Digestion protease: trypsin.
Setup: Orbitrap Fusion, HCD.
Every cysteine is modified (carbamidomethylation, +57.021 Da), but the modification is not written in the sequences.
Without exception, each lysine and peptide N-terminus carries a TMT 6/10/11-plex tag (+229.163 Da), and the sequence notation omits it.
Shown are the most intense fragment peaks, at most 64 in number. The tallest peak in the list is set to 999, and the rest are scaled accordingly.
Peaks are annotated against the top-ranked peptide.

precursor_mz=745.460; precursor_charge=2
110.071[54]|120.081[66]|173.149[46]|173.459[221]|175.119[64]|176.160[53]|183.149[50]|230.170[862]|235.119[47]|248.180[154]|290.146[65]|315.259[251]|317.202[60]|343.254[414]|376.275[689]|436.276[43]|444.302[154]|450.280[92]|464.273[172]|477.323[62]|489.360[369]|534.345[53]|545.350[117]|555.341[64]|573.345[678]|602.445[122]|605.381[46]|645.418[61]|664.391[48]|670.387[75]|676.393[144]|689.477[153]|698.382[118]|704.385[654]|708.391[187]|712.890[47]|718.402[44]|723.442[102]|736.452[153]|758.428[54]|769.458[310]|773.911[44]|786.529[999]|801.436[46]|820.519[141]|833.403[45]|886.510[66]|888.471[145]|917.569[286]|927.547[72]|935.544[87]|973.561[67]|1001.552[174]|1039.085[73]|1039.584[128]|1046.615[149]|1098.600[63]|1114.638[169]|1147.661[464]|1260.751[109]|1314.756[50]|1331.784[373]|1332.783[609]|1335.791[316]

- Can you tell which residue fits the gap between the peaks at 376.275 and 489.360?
  The spacing comes out at 113.085. That corresponds to leucine or isoleucine (L/I), residue mass 113.084.

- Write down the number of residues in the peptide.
  Residue count: 9.

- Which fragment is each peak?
  y1 +K = 376.275, y2 +I = 489.360, y3 +I = 602.445, y4 +S = 689.477, y5 +P = 786.529, y6 +M = 917.569, y7 +E = 1046.615, y8 +T = 1147.661, b1 +I = 343.254, b2 +T = 444.302, b3 +E = 573.345, b4 +M = 704.385, b5 +P = 801.436, b6 +S = 888.471, b7 +I = 1001.552, b8 +I = 1114.638, y6-18^2 = 450.280, a1 = 315.259, a3 = 545.350, a4 = 676.393, a7 = 973.561, prec-18^2 = 736.452, tag ion = 230.170

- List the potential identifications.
  ITEMPSIIK
Estimated probability: 0.99

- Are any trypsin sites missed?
  Missed cleavages: none.

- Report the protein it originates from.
  DnaJ homolog subfamily C member 13 (DNAJC13, O75165), residues 1494 to 1502.

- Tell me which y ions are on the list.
  y1, y2, y3, y4, y5, y6, y7 and y8.